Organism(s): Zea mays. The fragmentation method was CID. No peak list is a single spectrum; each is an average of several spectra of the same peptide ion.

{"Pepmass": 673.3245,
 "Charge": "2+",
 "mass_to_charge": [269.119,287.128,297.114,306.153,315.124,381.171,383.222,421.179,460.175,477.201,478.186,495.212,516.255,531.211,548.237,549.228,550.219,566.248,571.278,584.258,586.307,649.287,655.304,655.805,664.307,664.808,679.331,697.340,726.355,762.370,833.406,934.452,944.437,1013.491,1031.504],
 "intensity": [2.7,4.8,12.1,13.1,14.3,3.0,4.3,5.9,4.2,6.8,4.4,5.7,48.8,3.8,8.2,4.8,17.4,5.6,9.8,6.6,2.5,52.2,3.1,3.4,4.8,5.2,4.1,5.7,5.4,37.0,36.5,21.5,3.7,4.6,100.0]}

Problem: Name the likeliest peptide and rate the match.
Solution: {"EGQPTAIVEDMR": "99%"}

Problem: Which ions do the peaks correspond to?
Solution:
- 1031.50: y9
- 649.29: y5
- 516.26: y9(2+)
- 762.37: y6
- 833.41: y7
- 934.45: y8
- 550.22: y4
- 315.12: b3
- 306.15: y2
- 297.11: b3-H2O
- 571.28: y10-H2O(2+)
- 584.26: b6
- 421.18: y3
- 697.34: b7
- 495.21: b5-H2O
- 566.25: b6-H2O
- 664.81: p-H2O(2+)+i
- 287.13: a3
- 664.31: p-H2O(2+)
- 1013.49: y9-H2O
- 383.22: int PTAI
- 679.33: b7-H2O